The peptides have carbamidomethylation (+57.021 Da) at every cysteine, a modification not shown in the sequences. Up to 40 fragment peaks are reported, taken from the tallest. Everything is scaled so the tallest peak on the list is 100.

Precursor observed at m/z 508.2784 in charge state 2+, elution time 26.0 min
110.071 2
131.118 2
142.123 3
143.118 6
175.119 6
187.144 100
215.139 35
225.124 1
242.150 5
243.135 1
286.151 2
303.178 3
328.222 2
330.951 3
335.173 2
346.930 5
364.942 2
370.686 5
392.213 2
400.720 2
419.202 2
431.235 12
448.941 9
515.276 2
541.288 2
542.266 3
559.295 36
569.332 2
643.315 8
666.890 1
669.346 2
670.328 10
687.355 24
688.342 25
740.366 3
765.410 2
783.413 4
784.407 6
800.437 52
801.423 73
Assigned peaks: y1 (175.119) | y2 (303.178) | y3 (431.235) | y4 (559.295) | y5 (687.355) | y6 (800.437) | y6++ (400.720) | b2 (215.139) | b3 (328.222) | y2-NH3 (286.151) | y4-H2O (541.288) | y4-NH3 (542.266) | y5-NH3 (670.328) | y6-NH3 (783.413) | y6-NH3++ (392.213) | a2 (187.144) | int. LQ (242.150)
Proposed sequence: TILQQQQR selected as M+1
Posterior probability: 45%
Other contenders: TILQ(deam)QQQR (prob. 45%)
A deamidated peptide is hard to tell from a heavier isotope of the unmodified one.
Protein's organism: Homo sapiens; Measured neutral mass: 1014.542 Da (M+1 peak)

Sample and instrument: Sample organism: Homo sapiens. enzyme=trypsin. The fragmentation method was HCD.